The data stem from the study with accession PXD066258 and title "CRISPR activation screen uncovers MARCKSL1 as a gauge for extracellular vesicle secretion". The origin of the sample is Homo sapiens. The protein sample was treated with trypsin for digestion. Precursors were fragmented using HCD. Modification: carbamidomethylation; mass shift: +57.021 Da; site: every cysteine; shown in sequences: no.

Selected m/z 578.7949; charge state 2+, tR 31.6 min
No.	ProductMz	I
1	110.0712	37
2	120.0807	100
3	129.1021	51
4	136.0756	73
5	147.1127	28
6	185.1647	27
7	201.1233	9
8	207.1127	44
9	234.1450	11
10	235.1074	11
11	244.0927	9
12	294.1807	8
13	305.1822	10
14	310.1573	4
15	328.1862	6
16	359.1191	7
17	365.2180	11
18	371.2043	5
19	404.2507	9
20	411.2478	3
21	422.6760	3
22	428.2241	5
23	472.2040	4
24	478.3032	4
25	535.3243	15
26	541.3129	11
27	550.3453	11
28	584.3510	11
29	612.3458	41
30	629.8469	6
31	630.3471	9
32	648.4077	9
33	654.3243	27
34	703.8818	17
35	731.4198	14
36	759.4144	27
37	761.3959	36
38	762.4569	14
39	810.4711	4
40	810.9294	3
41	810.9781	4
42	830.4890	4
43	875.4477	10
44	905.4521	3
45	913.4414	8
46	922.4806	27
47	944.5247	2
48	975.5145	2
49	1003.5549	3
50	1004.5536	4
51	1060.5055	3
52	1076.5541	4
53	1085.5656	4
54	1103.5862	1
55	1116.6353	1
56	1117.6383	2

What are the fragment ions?
147.1127 = y1 +K | 294.1807 = y2 +F | 365.2180 = y3 +A | 478.3032 = y4 +L | 535.3243 = y5 +G | 648.4077 = y6 +L | 762.4569 = y7 +N | 922.4806 = y8 +C | 235.1074 = b2 +AY | 129.1021 = y1-H2O | 905.4521 = y8-NH3 | 207.1127 = a2 | 120.0807 = imm. F | 136.0756 = imm. Y

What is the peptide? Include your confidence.
AYCNLGLAFK 0.99

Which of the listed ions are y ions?
y1, y2, y3, y4, y5, y6, y7 and y8.